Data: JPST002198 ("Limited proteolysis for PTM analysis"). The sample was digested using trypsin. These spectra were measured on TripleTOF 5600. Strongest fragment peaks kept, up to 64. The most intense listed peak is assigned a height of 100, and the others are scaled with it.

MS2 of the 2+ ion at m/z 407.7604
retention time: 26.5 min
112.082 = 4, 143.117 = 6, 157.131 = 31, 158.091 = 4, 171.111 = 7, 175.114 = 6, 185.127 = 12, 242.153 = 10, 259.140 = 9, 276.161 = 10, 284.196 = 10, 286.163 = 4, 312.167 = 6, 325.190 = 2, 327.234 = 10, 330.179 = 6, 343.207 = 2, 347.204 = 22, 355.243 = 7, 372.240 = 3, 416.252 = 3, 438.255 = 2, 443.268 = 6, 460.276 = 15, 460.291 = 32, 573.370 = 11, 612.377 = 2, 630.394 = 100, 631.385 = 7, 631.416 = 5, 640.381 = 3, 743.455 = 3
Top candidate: AIGITLAR, 0.75; or ALAVLTAR, 0.20
More than one peptide fits the precursor and some of the fragments.
Fragment matches for the first candidate:
630.394 y6+
460.291 y4+
157.131 a2+
185.127 b2+
573.370 y5+
284.196 internal-IGI
242.153 b3+
171.111 internal-IG
143.117 internal-IG-CO
443.268 y4-NH3+
158.091 y1-NH3+
372.240 y7++
612.377 y6-H2O+